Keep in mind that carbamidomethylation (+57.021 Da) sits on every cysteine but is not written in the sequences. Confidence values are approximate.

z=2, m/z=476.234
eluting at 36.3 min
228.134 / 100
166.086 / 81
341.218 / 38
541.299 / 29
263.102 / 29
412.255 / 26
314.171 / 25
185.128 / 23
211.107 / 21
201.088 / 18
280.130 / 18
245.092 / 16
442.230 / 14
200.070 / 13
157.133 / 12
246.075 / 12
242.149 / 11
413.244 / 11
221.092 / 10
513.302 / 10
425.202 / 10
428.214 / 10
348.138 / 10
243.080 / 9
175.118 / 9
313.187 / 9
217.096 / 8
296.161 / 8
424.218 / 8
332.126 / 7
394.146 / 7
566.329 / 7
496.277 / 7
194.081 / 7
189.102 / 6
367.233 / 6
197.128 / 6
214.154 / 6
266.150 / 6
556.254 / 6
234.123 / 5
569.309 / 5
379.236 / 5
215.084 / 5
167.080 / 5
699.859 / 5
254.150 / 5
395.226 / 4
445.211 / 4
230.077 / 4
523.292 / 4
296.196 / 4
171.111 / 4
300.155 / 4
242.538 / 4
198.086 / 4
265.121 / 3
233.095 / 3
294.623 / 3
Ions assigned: 166.086 (y1 +F), 280.130 (y2 +N), 228.134 (b2 +VQ), 341.218 (b3 +L), 412.255 (b4 +A), 541.299 (b5 +E), 263.102 (y2-NH3), 394.146 (y3-NH3), 211.107 (b2-NH3), 395.226 (b4-NH3), 523.292 (b5-H2O), 513.302 (a5), 157.133 (internal-LA-CO), 185.128 (internal-LA), 201.088 (internal-AE), 214.154 (internal-QL-CO), 242.149 (internal-QL), 296.161 (internal-LAE-H2O), 313.187 (internal-QLA), 314.171 (internal-LAE), 332.126 (internal-AEM), 442.230 (internal-QLAE), 445.211 (internal-LAEM)
Sequences that fit:
1. VQLAEMNF (almost certain)
Modified residues: none | Elemental formula: C42H66N10O13S | Protein: Cytochrome f (petA, Q3C1I8)

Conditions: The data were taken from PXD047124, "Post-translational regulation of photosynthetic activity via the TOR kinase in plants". The sample derives from Nicotiana benthamiana. Conditions of this sample: material: leaf; treatment: biotin labelling; time: 2 h; extract: streptavidin enrichment of biotinylated proteins. Peptides were produced with trypsin as the protease. Peptides were fragmented with HCD and the spectra were recorded on Q Exactive.